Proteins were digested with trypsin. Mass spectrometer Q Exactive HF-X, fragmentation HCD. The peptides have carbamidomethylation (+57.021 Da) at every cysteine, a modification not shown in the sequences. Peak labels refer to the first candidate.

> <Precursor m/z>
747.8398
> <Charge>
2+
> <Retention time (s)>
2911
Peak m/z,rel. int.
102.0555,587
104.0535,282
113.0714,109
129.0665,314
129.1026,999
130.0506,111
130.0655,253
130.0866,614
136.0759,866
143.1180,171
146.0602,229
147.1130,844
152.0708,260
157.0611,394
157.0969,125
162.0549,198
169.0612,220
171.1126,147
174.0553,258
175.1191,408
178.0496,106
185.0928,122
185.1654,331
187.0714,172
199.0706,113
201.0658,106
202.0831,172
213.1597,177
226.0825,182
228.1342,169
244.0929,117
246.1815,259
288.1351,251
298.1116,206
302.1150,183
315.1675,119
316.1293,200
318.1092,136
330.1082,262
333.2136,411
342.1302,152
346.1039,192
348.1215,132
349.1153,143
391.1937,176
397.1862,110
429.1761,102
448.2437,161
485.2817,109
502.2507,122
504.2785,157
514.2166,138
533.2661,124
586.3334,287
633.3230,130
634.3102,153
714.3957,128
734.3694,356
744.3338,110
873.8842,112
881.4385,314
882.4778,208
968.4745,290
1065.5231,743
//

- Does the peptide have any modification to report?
  None.

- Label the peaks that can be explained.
  175.1191 (y1), 391.1937 (y3), 504.2785 (y4), 633.3230 (y5), 734.3694 (y6), 881.4385 (y7), 968.4745 (y8), 1065.5231 (y9), 533.2661 (y9^2), 187.0714 (b2), 169.0612 (b2-H2O), 102.0555 (a1)

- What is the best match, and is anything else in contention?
  1. EGENPSFTELSER [99%]

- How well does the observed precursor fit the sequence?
  A theoretical m/z of 747.8390 puts the error at +1.1 ppm.

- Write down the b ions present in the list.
  b2.